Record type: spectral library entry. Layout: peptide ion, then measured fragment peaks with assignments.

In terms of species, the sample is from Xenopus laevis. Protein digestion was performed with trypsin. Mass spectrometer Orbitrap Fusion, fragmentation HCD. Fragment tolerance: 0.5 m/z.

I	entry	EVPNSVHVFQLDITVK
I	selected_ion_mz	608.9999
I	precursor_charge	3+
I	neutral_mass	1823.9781
│ m/z │ intensidad │ asignación │
│ 355.06 │ 100.0 │  │
│ 201.09 │ 82.4 │ a2 │
│ 533.02 │ 53.6 │ y14^3+ │
│ 799.53 │ 51.7 │  │
│ 129.04 │ 43.3 │ y1-H2O │
│ 183.05 │ 39.9 │  │
│ 147.09 │ 31.2 │ y1 │
│ 798.69 │ 27.0 │  │
│ 136.09 │ 25.6 │  │
│ 185.20 │ 23.0 │  │
│ 750.39 │ 22.5 │ y13^2+ │
│ 513.13 │ 21.2 │  │
│ 667.75 │ 21.2 │  │
│ 848.64 │ 20.7 │ y15^2+ │
│ 963.39 │ 20.2 │ y8 │
│ 527.34 │ 20.1 │ b5 │
│ 535.24 │ 20.1 │  │
│ 693.61 │ 19.8 │ y12^2+ │
│ 600.85 │ 19.8 │  │
│ 299.06 │ 19.6 │  │
│ 221.01 │ 18.2 │  │
│ 570.16 │ 17.0 │  │
│ 202.07 │ 16.9 │  │
│ 244.11 │ 16.8 │  │
│ 569.30 │ 16.4 │ b10^2+ │
│ 199.14 │ 16.3 │  │
│ 741.88 │ 15.8 │  │
│ 281.07 │ 15.6 │  │
│ 849.55 │ 15.5 │  │
│ 800.23 │ 15.4 │  │
│ 768.41 │ 14.4 │  │
│ 775.39 │ 14.4 │  │
│ 419.15 │ 14.1 │  │
│ 1199.67 │ 13.7 │ y10 │
│ 347.28 │ 13.4 │ y3 │
│ 816.54 │ 12.2 │ y7 │
│ 370.22 │ 11.7 │  │
│ 948.38 │ 11.4 │  │
│ 422.92 │ 11.3 │ b8-H2O^2+ │
│ 466.21 │ 10.8 │  │
│ 312.09 │ 10.8 │  │
│ 487.13 │ 10.7 │  │
│ 414.92 │ 10.6 │  │
│ 496.14 │ 10.2 │  │
│ 964.44 │ 9.9 │ y8 isotope │
│ 882.46 │ 9.8 │  │
│ 377.21 │ 9.3 │  │
│ 303.24 │ 9.3 │  │
│ 864.29 │ 9.2 │  │
│ 1062.59 │ 9.1 │ y9 │
│ 1137.53 │ 8.5 │ b10 │
│ 947.03 │ 8.4 │  │
│ 1019.49 │ 7.3 │  │
│ 1063.47 │ 7.1 │ y9 isotope │
│ 916.40 │ 7.1 │  │
│ 965.45 │ 6.9 │  │
│ 1034.73 │ 6.8 │  │
│ 1200.53 │ 6.6 │ y10 isotope │
│ 1138.34 │ 6.3 │ b10 isotope │
│ 1041.50 │ 6.2 │  │
│ 1023.38 │ 5.3 │  │
│ 1104.79 │ 4.3 │  │
│ 1226.15 │ 4.3 │  │
│ 1201.45 │ 3.9 │  │
//
Match probability: 0.99

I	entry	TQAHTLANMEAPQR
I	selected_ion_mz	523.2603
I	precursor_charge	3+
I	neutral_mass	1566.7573
│ m/z │ intensidad │ asignación │
│ 471.18 │ 100.0 │ y4 │
│ 514.64 │ 77.8 │  │
│ 129.12 │ 72.9 │  │
│ 400.16 │ 71.4 │ y3 │
│ 600.15 │ 70.3 │ y5 │
│ 933.34 │ 68.6 │  │
│ 576.21 │ 57.5 │  │
│ 175.09 │ 55.5 │ y1 │
│ 495.22 │ 45.5 │  │
│ 505.29 │ 43.9 │  │
│ 837.20 │ 42.3 │ b8 │
│ 157.03 │ 41.5 │ y1-H2O │
│ 670.16 │ 41.0 │ y12^2+ │
│ 513.96 │ 40.3 │  │
│ 438.24 │ 36.5 │ b4 │
│ 303.06 │ 36.4 │ y2 │
│ 145.06 │ 36.3 │  │
│ 401.39 │ 33.4 │  │
│ 472.25 │ 33.0 │ y4 isotope │
│ 784.51 │ 31.8 │  │
│ 130.06 │ 30.4 │  │
│ 200.86 │ 29.7 │ y3^2+ │
│ 147.02 │ 29.1 │  │
│ 731.16 │ 27.9 │ y6 │
│ 301.08 │ 26.9 │ b3 │
│ 616.00 │ 25.8 │  │
│ 366.11 │ 25.3 │ y6^2+ │
│ 876.41 │ 25.1 │  │
│ 367.14 │ 24.9 │  │
│ 601.20 │ 24.5 │ y5 isotope │
│ 205.02 │ 24.5 │  │
│ 723.27 │ 24.1 │ b7 │
│ 675.25 │ 24.0 │  │
│ 602.31 │ 23.3 │  │
│ 258.10 │ 23.3 │  │
│ 838.31 │ 23.1 │ b8 isotope │
│ 789.46 │ 22.3 │  │
│ 300.07 │ 19.5 │  │
│ 819.26 │ 19.3 │ b8-H2O │
│ 726.97 │ 19.2 │  │
│ 272.09 │ 18.9 │  │
│ 383.19 │ 18.2 │ y3-NH3 │
│ 231.12 │ 16.7 │  │
│ 230.10 │ 16.3 │ b2 │
│ 820.30 │ 15.8 │  │
│ 725.97 │ 14.2 │  │
│ 990.50 │ 13.0 │  │
│ 800.27 │ 12.3 │  │
│ 916.31 │ 11.0 │ y8 │
│ 915.37 │ 10.9 │  │
│ 932.64 │ 10.8 │  │
│ 1096.91 │ 8.9 │  │
│ 989.33 │ 8.1 │  │
│ 1080.35 │ 7.1 │ b10-NH3 │
│ 1127.68 │ 5.4 │  │
│ 1135.80 │ 5.0 │  │
│ 1164.65 │ 5.0 │  │
│ 1130.41 │ 4.7 │ y10 │
│ 1031.65 │ 3.7 │  │
│ 1249.50 │ 3.6 │ y11-H2O │
│ 1011.32 │ 3.5 │ y9-H2O │
│ 1026.38 │ 3.2 │  │
│ 1001.32 │ 3.0 │  │
│ 1185.49 │ 3.0 │  │
//
Match probability: 0.99

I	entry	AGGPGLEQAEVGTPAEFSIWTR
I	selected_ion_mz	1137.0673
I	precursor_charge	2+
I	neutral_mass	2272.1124
│ m/z │ intensidad │ asignación │
│ 1264.47 │ 100.0 │ y11 │
│ 1106.42 │ 86.3 │ y9 │
│ 1265.49 │ 70.5 │ y11 isotope │
│ 1107.43 │ 51.8 │ y9 isotope │
│ 1492.55 │ 33.3 │ y13 │
│ 1364.52 │ 32.8 │  │
│ 1266.46 │ 30.6 │  │
│ 1563.68 │ 27.2 │ y14 │
│ 864.98 │ 26.4 │  │
│ 425.10 │ 25.0 │ a6 │
│ 1564.66 │ 24.1 │ y14 isotope │
│ 1363.47 │ 23.6 │ y12 │
│ 1493.64 │ 23.3 │ y13 isotope │
│ 1009.32 │ 22.6 │ y8 or b11 │
│ 809.40 │ 21.2 │ y6 │
│ 462.19 │ 20.6 │ y3 │
│ 453.20 │ 19.2 │ b6 │
│ 1207.37 │ 18.9 │ y10 │
│ 710.23 │ 18.6 │ b8 │
│ 397.16 │ 18.0 │  │
│ 582.08 │ 17.7 │ b7 │
│ 175.11 │ 17.7 │ y1 │
│ 662.41 │ 17.1 │ y5 │
│ 991.39 │ 16.2 │ b11-H2O or y8-H2O │
│ 1108.50 │ 16.1 │  │
│ 859.32 │ 16.0 │  │
│ 1691.74 │ 15.2 │ y15 │
│ 564.20 │ 14.9 │ b7-H2O │
│ 781.32 │ 14.4 │ b9 │
│ 910.33 │ 14.1 │ b10 │
│ 525.25 │ 13.2 │  │
│ 426.22 │ 13.0 │  │
│ 911.60 │ 12.5 │  │
│ 1045.58 │ 12.2 │  │
│ 451.12 │ 12.1 │  │
│ 1128.18 │ 12.1 │ prec-H2O^2+ │
│ 1565.67 │ 12.0 │  │
│ 129.08 │ 11.9 │ b2 │
│ 1693.67 │ 11.8 │  │
│ 725.18 │ 11.4 │  │
│ 938.40 │ 11.4 │ y7 │
│ 454.15 │ 11.3 │  │
│ 893.27 │ 11.3 │ b10-NH3 │
│ 1073.60 │ 11.2 │  │
│ 1494.76 │ 11.1 │  │
│ 782.32 │ 10.7 │  │
│ 1346.69 │ 10.6 │  │
│ 554.14 │ 10.6 │ a7 │
│ 810.29 │ 10.6 │ y6 isotope │
│ 892.26 │ 10.5 │ b10-H2O │
│ 172.06 │ 10.5 │  │
│ 1365.52 │ 10.2 │  │
│ 1692.75 │ 9.9 │ y15 isotope │
│ 763.25 │ 9.7 │ b9-H2O │
│ 244.03 │ 9.7 │  │
│ 340.18 │ 9.5 │ b5 │
│ 212.05 │ 9.3 │  │
│ 1036.39 │ 9.1 │  │
│ 276.10 │ 9.0 │ y2 │
│ 1820.82 │ 8.8 │ y16 │
│ 575.26 │ 8.6 │ y4 │
│ 1821.73 │ 8.0 │ y16 isotope │
│ 136.09 │ 7.9 │  │
│ 354.08 │ 7.8 │  │
//
Match probability: 0.99